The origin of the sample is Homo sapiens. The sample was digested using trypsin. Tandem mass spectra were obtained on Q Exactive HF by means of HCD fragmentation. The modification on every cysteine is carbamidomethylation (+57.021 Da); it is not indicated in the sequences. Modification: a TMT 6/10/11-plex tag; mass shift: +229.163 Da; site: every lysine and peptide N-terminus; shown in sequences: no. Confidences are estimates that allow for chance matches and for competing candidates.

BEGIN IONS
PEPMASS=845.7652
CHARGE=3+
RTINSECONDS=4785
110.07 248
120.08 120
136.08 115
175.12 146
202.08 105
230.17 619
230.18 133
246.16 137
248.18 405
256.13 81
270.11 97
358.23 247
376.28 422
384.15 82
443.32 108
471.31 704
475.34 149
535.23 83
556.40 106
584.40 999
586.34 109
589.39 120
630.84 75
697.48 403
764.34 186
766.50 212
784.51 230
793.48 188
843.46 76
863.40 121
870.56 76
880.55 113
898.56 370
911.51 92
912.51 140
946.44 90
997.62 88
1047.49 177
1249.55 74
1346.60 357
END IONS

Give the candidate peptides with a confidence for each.
GALILSNVQPSDTM(ox)VTQCEAR
Estimated probability: 0.99

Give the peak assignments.
175.12: y1, 202.08: internal SN, 230.17: cleaved tag, 246.16: y2, 358.23: b2, 443.32: a3, 471.31: b3, 535.23: y4, 556.40: a4, 584.40: b4, 697.48: b5, 764.34: y6, 766.50: b6-H2O, 784.51: b6, 863.40: y7, 870.56: a7, 880.55: b7-H2O, 898.56: b7, 946.44: y8-CH4SO, 997.62: b8, 1047.49: y9-CH4SO, 1249.55: y11-CH4SO, 1346.60: y12-CH4SO